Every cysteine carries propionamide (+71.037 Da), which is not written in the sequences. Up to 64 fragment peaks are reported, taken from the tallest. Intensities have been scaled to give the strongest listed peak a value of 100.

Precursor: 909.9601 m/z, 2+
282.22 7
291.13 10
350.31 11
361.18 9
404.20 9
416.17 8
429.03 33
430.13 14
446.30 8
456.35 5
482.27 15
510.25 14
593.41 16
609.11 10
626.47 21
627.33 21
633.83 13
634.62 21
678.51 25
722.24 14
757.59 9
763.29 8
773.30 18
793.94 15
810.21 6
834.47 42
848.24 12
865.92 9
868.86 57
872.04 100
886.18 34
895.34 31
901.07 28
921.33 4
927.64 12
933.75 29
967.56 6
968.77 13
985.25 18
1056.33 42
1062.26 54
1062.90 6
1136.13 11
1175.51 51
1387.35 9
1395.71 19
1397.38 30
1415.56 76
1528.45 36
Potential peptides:
1. VTNDDVIEVAEMVLSGK (confidence 99%)
Elemental formula: C77H131N19O29S
Mass error: -1.3 ppm
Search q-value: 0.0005
Protein match: Acetylglutamate kinase (argB, A0A4P9C716)
Residues: 94-110
Organism: Eubacterium maltosivorans
Observed mass: 1817.906 Da
Residues whose order the peaks leave open: V1-T2, N3-V6, E11-V13, S15-K17
Fragment assignments:
- 291.13: y3
- 404.20: y4
- 763.29: y7
- 834.47: y8
- 1062.26: y10
- 1175.51: y11
- 810.21: y15++
- 886.18: b8
- 985.25: b9
- 1056.33: b10
- 1415.56: b13
- 1528.45: b14
- 967.56: b9-H2O
- 1397.38: b13-H2O
- 901.07: prec-H2O++

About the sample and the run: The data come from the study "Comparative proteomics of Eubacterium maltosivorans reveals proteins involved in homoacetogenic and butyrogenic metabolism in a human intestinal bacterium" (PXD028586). The sample was obtained from Eubacterium maltosivorans. Sample details: material: cells; time: late exponential phase. The proteins were cleaved with trypsin. Spectra from LTQ Orbitrap, fragmentation method CID. Fragment m/z values are accurate only to about 0.5.